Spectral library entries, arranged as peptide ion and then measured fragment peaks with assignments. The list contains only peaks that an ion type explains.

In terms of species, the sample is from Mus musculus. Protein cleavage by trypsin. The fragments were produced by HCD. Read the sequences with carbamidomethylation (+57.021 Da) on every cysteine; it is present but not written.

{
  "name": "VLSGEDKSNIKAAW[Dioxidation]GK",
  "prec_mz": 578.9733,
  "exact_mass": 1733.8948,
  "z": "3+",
  "ms2": [[129.102,73,"y1-H2O"],[130.086,13,"y1-NH3"],[145.060,7,"internal SG"],[147.112,31,"y1"],[173.128,9,"internal LS-CO"],[185.164,100,"a2"],[201.123,5,"internal LS"],[204.133,12,"y2"],[213.159,31,"b2"],[244.129,11,"internal DK"],[274.102,5,"internal SGE"],[389.129,8,"internal SGED"],[405.176,7,"y3-NH3"],[422.203,7,"y3"],[493.240,12,"y4"],[508.255,15,"y14(3+)"],[545.948,7,"y15(3+)"],[564.276,32,"y5"],[567.815,12,"y10(2+)"],[625.328,10,"y11(2+)"],[625.829,10,"y11(2+) isotope"],[689.849,6,"y12(2+)"],[692.371,23,"y6"],[718.360,20,"y13(2+)"],[752.872,23,"y14-H2O(2+)"],[761.877,92,"y14(2+)"],[818.417,14,"y15(2+)"],[818.920,20,"y15(2+) isotope"],[919.495,6,"y8"],[1006.529,16,"y9"]]
}
Conf.: probable, 90%

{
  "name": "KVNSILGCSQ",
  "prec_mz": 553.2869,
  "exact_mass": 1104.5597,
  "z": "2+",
  "ms2": [[101.071,12,"immonium Q"],[130.050,49,"y1-NH3"],[133.043,32,"immonium C(cam)"],[147.077,96,"y1"],[216.098,20,"y2-H2O"],[217.082,27,"y2-NH3"],[218.060,11,"internal GC"],[234.109,100,"y2"],[248.070,6,"internal CS"],[297.156,5,"internal NSI-H2O"],[305.092,6,"internal GCS"],[315.167,13,"internal NSI"],[325.187,5,"b3-NH3"],[328.211,5,"b6(2+)"],[331.144,14,"internal LGC"],[342.214,8,"b3"],[394.139,8,"y3"],[418.176,5,"internal LGCS"],[428.251,6,"internal NSIL"],[429.246,7,"b4"],[433.150,6,"y4-H2O"],[451.161,9,"y4"],[514.335,16,"a5"],[524.320,15,"b5-H2O"],[542.331,31,"b5"],[564.245,12,"y5"],[627.420,12,"a6"],[637.404,9,"b6-H2O"],[655.414,27,"b6"],[694.426,6,"b7-H2O"],[712.436,19,"b7"],[844.472,6,"a8"],[854.457,5,"b8-H2O"],[872.467,16,"b8"],[941.489,5,"b9-H2O"],[959.498,6,"b9"]]
}
Conf.: secure, 99%